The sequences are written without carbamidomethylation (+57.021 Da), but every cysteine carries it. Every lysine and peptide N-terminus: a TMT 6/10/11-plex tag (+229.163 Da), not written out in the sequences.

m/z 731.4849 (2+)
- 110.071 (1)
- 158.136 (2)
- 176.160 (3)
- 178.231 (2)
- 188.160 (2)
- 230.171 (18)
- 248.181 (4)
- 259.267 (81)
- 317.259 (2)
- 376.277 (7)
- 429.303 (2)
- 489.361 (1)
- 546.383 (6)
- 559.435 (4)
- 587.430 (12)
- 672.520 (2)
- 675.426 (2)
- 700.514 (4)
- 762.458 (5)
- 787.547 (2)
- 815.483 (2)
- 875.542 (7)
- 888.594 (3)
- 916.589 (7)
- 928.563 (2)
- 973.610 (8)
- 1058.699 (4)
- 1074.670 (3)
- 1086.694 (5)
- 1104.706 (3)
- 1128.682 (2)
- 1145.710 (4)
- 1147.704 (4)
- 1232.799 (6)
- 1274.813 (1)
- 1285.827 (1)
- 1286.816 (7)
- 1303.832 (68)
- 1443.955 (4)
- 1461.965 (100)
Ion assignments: 376.277 y1+ +K; 489.361 y2+ +I; 546.383 y3+ +G; 675.426 y4+ +E; 762.458 y5+ +S; 875.542 y6+ +L; 587.430 b1+ +K; 700.514 b2+ +L; 787.547 b3+ +S; 916.589 b4+ +E; 973.610 b5+ +G; 1086.694 b6+ +I; 559.435 a1+; 672.520 a2+; 888.594 a4+; 1058.699 a6+; 1461.965 parent+; 230.171 cleaved tag
Candidates:
1. KLSEGIK, very strong
Modifications: only the fixed ones
Molecular formula: C58[13C]12H123N12[15N]3O17
Theoretical neutral mass: 1460.9535 Da
Error: +1.2 ppm
Matched intensity: 49%
Protein match: Enolase (eno, P37869)
Neutral mass: 1460.955 Da

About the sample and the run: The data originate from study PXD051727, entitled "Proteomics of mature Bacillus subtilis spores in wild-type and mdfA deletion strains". The sample was obtained from Bacillus subtilis PY79. The sample: strain: PY79; material: mature spores; extract: high pH reversed-phase peptide fraction; fraction: 6. The proteins had been digested by trypsin. The spectra were recorded on Orbitrap Fusion.